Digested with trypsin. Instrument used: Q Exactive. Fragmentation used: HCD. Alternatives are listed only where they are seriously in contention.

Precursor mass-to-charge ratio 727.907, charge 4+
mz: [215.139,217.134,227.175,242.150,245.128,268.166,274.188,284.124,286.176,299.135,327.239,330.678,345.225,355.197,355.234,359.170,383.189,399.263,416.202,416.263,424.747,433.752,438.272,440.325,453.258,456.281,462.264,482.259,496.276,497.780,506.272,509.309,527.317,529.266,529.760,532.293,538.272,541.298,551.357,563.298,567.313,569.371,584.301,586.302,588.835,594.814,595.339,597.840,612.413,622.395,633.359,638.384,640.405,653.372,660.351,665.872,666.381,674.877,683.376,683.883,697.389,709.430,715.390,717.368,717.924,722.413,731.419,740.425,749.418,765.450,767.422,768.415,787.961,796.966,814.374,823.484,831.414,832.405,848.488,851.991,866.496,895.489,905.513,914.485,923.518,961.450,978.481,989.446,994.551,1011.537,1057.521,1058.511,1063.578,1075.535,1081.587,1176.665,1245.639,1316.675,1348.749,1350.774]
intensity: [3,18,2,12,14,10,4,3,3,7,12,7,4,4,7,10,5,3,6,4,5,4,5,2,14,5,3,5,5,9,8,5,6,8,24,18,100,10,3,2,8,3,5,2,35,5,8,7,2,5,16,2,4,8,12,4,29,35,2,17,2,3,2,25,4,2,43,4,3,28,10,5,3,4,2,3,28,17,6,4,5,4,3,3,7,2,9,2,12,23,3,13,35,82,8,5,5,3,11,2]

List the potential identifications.
VPADVLAVTGASIATLLAGIPFNGPM(+15.99)AAVR
P(correct): 85%
Other possibilities: PVADVLAVTGASIATLLAGIPFNGPM(+15.99)AAVR (prob. 10%)
The peaks leave doubt about the order of one residue pair.

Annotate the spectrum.
internal TL (215.139), internal PF-28 (217.134), internal LL (227.175), internal LAG (242.150), internal PF (245.128), b3 (268.166), y2 (274.188), internal PAD (284.124), internal IAT (286.176), y6^2 (330.678), y3 (345.225), a4 (355.197), internal LLAG (355.234), internal PFN (359.170), b4 (383.189), internal IATL (399.263), y4 (416.263), b5 (482.259), internal PADVL (496.276), y10-64^2 (506.272), y10-17^2 (529.760), y10^2 (538.272), y5 (563.298), internal PADVLA (567.313), y11-17^2 (586.302), y11^2 (594.814), b6 (595.339), a7 (638.384), y7-64 (653.372), y6 (660.351), b7 (666.381), y14^2 (715.390), y7 (717.368), b8 (765.450), y8 (831.414), b9-18 (848.488), b9 (866.496), b10-18 (905.513), y9-64 (914.485), b10 (923.518), y9-17 (961.450), y9 (978.481), b11 (994.551), y10-64 (1011.537), y10-17 (1058.511), b12-18 (1063.578), y10 (1075.535), b12 (1081.587), b13-18 (1176.665), y12 (1245.639), y13 (1316.675), b15-18 (1348.749)

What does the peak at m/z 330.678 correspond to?
The ion y6^2 gives the peak at m/z 330.678; it corresponds to the last 6 residues (PMAAVR), charge 2+.